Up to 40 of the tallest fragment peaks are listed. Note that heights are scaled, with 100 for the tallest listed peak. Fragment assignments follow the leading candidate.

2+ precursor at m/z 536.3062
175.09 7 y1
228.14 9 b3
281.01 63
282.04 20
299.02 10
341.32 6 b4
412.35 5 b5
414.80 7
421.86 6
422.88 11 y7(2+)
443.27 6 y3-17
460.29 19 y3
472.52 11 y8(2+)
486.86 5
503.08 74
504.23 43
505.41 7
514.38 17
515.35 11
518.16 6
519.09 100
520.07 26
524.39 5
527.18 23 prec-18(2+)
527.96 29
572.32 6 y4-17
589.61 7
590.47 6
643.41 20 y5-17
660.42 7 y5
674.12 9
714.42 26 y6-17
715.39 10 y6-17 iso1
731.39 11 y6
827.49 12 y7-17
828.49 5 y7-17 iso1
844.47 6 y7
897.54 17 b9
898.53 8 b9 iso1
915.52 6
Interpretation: GAVLAAERER, probability 0.99
Elemental formula: C44H78N16O15 | Theoretical neutral mass: 1070.5833 Da | Mass error: +13.6 ppm | Matched intensity: 33% | Backbone bonds with an ion: 6 of 9 | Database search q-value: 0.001 | Neutral mass: 1070.598 Da

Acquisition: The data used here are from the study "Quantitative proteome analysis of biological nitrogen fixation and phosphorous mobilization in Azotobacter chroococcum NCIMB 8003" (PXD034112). Sample conditions: organism: Azotobacter chroococcum; strain: NCIMB 8003; material: cells. Digested with trypsin. The measurements used Orbitrap Fusion as the mass spectrometer and CID for fragmentation. Fragment masses are of low resolution, good to about 0.5 m/z.